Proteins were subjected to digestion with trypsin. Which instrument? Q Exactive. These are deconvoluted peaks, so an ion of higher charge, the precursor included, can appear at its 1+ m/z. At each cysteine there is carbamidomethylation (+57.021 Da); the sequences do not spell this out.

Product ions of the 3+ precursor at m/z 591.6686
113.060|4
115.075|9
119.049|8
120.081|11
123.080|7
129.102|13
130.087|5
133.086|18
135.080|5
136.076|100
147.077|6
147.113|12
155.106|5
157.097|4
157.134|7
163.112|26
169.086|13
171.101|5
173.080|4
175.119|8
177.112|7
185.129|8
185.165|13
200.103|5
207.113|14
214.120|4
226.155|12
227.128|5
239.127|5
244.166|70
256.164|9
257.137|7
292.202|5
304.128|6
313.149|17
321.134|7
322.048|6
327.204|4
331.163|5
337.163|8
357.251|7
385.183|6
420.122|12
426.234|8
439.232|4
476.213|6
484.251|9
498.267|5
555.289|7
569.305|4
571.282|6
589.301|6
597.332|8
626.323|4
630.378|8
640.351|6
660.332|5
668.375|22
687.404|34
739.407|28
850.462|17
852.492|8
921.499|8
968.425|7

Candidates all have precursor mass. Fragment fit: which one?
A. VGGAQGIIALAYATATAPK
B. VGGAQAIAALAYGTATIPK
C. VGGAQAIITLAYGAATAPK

B

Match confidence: confident
Marked peaks: a2 129.102; y1-NH3 130.087; imm. Y 136.076; y1 147.113; b2 157.097; internal AI-CO 157.134; internal AI 185.129; internal AQ 200.103; b3 214.120; y2-H2O 226.155; y2 244.166; y5-H2O 2+ 256.164; internal AIAA 327.204; internal GTAT 331.163; y3 357.251; b6 484.251; b7 597.332; y6 630.378; b8 668.375; y7 687.404; b9 739.407; y8 850.462; b10 852.492; y9 921.499